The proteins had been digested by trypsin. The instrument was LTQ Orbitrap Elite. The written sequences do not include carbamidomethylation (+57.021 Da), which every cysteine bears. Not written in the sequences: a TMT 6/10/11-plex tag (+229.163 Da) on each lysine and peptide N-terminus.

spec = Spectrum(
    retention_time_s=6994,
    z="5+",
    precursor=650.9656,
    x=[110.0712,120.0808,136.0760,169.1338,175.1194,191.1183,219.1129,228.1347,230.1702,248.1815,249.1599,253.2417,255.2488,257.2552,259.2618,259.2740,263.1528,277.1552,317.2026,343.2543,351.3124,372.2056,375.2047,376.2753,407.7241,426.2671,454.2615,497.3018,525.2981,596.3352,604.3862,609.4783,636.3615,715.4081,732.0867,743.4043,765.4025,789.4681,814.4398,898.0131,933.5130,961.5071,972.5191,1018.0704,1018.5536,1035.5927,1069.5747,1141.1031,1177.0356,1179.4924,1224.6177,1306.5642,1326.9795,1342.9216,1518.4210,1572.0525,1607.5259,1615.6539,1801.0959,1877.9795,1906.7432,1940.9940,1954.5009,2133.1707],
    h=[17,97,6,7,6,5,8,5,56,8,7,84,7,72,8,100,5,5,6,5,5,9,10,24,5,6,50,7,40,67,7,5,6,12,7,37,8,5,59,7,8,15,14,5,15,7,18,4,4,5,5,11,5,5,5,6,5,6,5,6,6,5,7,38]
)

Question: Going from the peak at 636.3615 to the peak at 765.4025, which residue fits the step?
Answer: Difference 129.0410, in line with glutamate (E) (residue mass 129.0426).

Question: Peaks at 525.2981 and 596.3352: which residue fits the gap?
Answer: The observed gap, 71.0371, agrees with the residue mass of alanine (A), 71.0371.

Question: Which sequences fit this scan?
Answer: SHAAFAFPPVSSKEDKVEMEK
Confidence in the match: 99%

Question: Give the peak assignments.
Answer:
y1: 376.2753
y3: 636.3615
y4: 765.4025
b1: 317.2026
b2: 454.2615
b3: 525.2981
b3²⁺: 263.1528
b4: 596.3352
b5: 743.4043
b5²⁺: 372.2056
b6: 814.4398
b6²⁺: 407.7241
b7: 961.5071
a2: 426.2671
a3: 497.3018
a5: 715.4081
a7: 933.5130
int(AF-CO): 191.1183
int(AF): 219.1129
imm. H: 110.0712
imm. F: 120.0808
tag ion: 230.1702

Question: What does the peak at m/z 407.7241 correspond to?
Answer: m/z 407.7241 is identified as b6²⁺, representing the first 6 residues (SHAAFA), charge 2+.